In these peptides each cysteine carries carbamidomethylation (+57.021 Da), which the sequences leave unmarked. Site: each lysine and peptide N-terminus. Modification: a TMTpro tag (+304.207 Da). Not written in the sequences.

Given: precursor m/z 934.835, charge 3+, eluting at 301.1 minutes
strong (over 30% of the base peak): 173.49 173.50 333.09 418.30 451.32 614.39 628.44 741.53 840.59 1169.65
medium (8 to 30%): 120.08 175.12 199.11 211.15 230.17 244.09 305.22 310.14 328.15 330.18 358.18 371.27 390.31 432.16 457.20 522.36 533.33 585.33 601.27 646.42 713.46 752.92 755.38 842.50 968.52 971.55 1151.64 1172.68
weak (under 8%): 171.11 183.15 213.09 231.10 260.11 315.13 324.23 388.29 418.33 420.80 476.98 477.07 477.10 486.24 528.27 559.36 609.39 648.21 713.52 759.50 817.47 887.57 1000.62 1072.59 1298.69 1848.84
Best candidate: IPLIVCGDFNAEPTEEVYK
Reliability: secure
Formula: C115[13C]14H202N24[15N]4O38S
Share of listed intensity explained: 68%
Backbone bonds with an ion: 14 of 18
From protein: Nocturnin (Noct, O35710)
Protein's organism: Mus musculus
What each peak is: immonium F 120.08; int PT-28 171.11; int PL-28 183.15; int PT 199.11; int PL 211.15; int TE-18 213.09; int TE 231.10; int VC 260.11; cleaved tag 305.22; int EPT-18 310.14; int NAE 315.13; int PLI 324.23; int EPT 328.15; int CGD 333.09; a1 390.31; b1 418.30; int VCGD 432.16; y1 451.32; int EPTE 457.20; y7^2 585.33; y2 614.39; b3 628.44; y3 713.46; b4 741.53; b5 840.59; y4 842.50; y5 971.55; b6 1000.62; y6 1072.59; y7-18 1151.64; y7 1169.65; b8 1172.68; y8 1298.69

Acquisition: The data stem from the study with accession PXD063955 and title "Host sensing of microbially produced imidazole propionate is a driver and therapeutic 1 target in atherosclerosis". Organism: Mus musculus. The protease used was trypsin. Instrument: Orbitrap Fusion, HCD.